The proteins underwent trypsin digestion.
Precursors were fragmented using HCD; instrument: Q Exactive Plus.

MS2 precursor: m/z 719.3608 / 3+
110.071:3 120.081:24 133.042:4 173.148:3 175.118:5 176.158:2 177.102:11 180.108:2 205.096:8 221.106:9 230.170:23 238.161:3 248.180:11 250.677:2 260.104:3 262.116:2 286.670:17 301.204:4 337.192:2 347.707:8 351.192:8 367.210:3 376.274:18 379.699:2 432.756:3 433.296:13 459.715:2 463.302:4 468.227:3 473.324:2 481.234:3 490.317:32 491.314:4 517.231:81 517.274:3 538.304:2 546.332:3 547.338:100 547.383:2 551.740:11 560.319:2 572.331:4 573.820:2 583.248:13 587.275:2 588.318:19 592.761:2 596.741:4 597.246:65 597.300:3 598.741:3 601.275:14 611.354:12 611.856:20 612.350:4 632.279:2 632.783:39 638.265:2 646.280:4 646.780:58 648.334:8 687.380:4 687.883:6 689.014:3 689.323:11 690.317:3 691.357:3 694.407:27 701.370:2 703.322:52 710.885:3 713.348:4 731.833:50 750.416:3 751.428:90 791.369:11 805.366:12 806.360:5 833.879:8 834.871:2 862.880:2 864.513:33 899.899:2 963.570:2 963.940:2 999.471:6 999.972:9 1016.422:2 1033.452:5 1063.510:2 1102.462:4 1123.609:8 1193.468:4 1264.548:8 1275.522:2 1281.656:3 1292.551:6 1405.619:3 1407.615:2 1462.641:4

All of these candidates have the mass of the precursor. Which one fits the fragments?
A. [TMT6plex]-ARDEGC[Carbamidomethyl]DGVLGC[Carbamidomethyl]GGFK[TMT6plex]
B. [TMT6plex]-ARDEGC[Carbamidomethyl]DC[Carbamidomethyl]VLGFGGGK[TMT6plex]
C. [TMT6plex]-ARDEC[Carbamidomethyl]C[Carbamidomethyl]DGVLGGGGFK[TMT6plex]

Best fit: B

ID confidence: 99%
Interpreted peaks:
376.274: y_1
433.296: y_2
490.317: y_3
547.338: y_4
694.407: y_5
347.707: y_5^2+
751.428: y_6
864.513: y_7
432.756: y_7^2+
963.570: y_8
1123.609: y_9
301.204: b_1
572.331: b_3
286.670: b_3^2+
701.370: b_4
351.192: b_4^2+
379.699: b_5^2+
459.715: b_6^2+
1033.452: b_7
517.231: b_7^2+
597.246: b_8^2+
1292.551: b_9
646.780: b_9^2+
703.322: b_10^2+
731.833: b_11^2+
805.366: b_12^2+
833.879: b_13^2+
1016.422: b_7-NH3
1275.522: b_9-NH3
638.265: b_9-NH3^2+
1264.548: a_9
713.348: parent-H2O^3+
177.102: internal-GF-CO
205.096: internal-GF
260.104: internal-C[Carbamidomethyl]V
262.116: internal-GFG
120.081: F immonium
133.042: C(cam) immonium
230.170: cleaved tag